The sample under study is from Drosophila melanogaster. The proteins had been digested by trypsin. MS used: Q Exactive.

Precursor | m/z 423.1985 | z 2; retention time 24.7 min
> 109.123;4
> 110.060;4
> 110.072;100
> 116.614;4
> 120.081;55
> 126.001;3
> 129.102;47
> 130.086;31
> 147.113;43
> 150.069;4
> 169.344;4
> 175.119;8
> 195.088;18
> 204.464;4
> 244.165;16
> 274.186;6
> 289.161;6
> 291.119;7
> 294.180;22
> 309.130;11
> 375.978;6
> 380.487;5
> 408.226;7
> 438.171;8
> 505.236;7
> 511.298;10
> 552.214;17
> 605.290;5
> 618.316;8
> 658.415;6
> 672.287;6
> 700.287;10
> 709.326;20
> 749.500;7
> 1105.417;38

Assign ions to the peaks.
147.113 [y1 +K] | 294.180 [y2 +F] | 408.226 [y3 +N] | 195.088 [b2 +HG] | 309.130 [b3 +N] | 438.171 [b4 +E] | 552.214 [b5 +N] | 129.102 [y1-H2O] | 130.086 [y1-NH3] | 291.119 [b3-H2O] | 110.072 [imm(H)] | 120.081 [imm(F)]

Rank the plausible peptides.
HGNENFK 99%